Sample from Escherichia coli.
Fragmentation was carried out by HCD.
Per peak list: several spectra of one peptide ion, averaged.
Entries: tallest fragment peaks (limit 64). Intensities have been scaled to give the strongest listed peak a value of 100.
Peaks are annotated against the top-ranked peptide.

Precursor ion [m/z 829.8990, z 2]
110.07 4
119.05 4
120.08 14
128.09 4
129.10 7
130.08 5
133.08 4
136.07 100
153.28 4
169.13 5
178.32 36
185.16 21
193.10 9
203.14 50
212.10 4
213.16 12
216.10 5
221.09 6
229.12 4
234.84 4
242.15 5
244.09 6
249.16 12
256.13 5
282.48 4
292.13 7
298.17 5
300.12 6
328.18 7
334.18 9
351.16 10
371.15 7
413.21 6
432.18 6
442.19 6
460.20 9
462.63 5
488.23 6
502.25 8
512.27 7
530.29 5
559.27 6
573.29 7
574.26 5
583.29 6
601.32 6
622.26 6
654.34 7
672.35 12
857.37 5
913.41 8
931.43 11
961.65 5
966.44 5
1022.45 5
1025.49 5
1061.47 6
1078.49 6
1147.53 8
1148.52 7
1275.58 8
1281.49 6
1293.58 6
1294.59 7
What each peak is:
mz,ion
120.08,immonium F
136.07,immonium Y
185.16,a2
193.10,internal-GY-CO
203.14,y2
213.16,b2
216.10,internal-SAG
221.09,internal-GY
229.12,internal-ID
244.09,internal-AGD
292.13,internal-AGY
328.18,b3
334.18,internal-GYL
512.27,b5-H2O
601.32,b6
654.34,b7-H2O
672.35,b7
913.41,b10-H2O
931.43,b10
1078.49,b11
1275.58,b14-H2O
1293.58,b14
1294.59,b14 iso1
Proposed sequence: VIDTTAAGDSFSAGYLA
P(correct): 99%
Modified residues: none
Formula: C73H111N17O27
Monoisotopic mass: 1657.7835 Da
Explained intensity: 55%
Protein: 2-dehydro-3-deoxygluconokinase (kdgK, P37647)
Position in protein: 256-272
Residues whose order the peaks leave open: V1-I2, T4-A6, G8-S10, S12-G14, L16-A17